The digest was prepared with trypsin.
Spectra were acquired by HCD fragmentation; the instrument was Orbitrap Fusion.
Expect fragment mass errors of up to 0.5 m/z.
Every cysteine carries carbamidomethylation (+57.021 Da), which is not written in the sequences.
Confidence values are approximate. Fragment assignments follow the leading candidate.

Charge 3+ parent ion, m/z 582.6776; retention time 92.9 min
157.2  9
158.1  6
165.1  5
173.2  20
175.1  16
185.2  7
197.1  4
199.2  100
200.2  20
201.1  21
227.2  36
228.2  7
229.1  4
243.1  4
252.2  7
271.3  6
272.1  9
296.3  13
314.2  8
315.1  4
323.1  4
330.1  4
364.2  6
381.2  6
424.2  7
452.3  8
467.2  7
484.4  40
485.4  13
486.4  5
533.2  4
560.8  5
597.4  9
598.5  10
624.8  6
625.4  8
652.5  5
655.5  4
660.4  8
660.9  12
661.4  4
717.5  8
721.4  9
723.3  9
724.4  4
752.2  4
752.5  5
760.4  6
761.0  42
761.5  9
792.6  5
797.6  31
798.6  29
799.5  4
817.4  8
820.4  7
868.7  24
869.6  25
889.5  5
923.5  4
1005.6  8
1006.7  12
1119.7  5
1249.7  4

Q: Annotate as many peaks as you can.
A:
175.1  y1 +R
484.4  y4 +PVI
597.4  y5 +L
797.6  y7 +SI
868.7  y8 +A
1005.6  y9 +H
1119.7  y10 +N
660.4  y12++ +AE
227.2  b2 +LL
314.2  b3 +S
157.2  y1-H2O
271.3  y2-NH3
296.3  b3-H2O
199.2  a2
721.4  b14-NH3++ or b14-H2O++
485.4  y4 13C

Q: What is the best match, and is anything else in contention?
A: LLSLAENHASILPVIR (very strong, 99%)

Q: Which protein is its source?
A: Phosphatase PP2A regulatory subunit A/Splicing factor 3B subunit 1-like HEAT repeat domain-containing protein (AB1Y20_015102, A0AB34K1J9), residues 235 to 250.

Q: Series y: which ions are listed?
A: y1, y4, y5, y7, y8, y9, y10 and y12.